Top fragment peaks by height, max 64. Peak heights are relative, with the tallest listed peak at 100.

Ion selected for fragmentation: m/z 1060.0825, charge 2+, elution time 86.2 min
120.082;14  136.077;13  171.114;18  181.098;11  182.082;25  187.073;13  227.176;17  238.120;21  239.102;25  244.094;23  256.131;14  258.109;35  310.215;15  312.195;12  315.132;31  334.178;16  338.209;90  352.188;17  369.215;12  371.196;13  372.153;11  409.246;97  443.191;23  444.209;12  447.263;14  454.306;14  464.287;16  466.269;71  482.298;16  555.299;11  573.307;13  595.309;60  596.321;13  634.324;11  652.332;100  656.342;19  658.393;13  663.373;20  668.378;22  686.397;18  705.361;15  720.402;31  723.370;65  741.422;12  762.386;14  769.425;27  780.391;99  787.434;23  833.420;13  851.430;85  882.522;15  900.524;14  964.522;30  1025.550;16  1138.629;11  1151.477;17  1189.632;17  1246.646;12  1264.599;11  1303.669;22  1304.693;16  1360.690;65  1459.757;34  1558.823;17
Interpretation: QIIAGEGAGALLTGFGPTLLGY
Estimated confidence: highly likely
Chemical formula: C98H155N23O29
Calculated monoisotopic mass: 2118.1361 Da
Matched intensity: 67%
Bonds covered: 7 of 21
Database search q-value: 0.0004
Protein's organism: Saccharomyces cerevisiae
Termini: one end was not made by the enzyme
Assignments: [(652.332, "b7-NH3"), (780.391, "b9-NH3"), (409.246, "b4-NH3"), (338.209, "b3-NH3"), (851.430, "b10-NH3"), (466.269, "b5-NH3"), (723.370, "b8-NH3"), (595.309, "b6-NH3"), (258.109, "AGE internal"), (720.402, "y7"), (315.132, "AGEG internal"), (964.522, "b11-NH3"), (239.102, "y2"), (182.082, "y1"), (244.094, "GEG internal"), (238.120, "GPT-H2O internal"), (663.373, "y6"), (171.114, "LG internal"), (227.176, "II internal"), (352.188, "y3"), (482.298, "PTLLG internal"), (334.178, "y3-H2O"), (1025.550, "y10"), (120.082, "immonium F"), (447.263, "y4-H2O"), (256.131, "GPT internal"), (136.077, "immonium Y"), (371.196, "IAGE internal"), (187.073, "GE internal"), (312.195, "PTL internal"), (369.215, "GPTL internal"), (1138.629, "y11")]

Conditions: Derived from Saccharomyces cerevisiae. The sample: material: mitochondria; genotype: wild type; method: Orbitrap Exploris 480, DDA positive mode. Proteolysis: trypsin. The method of fragmentation was HCD.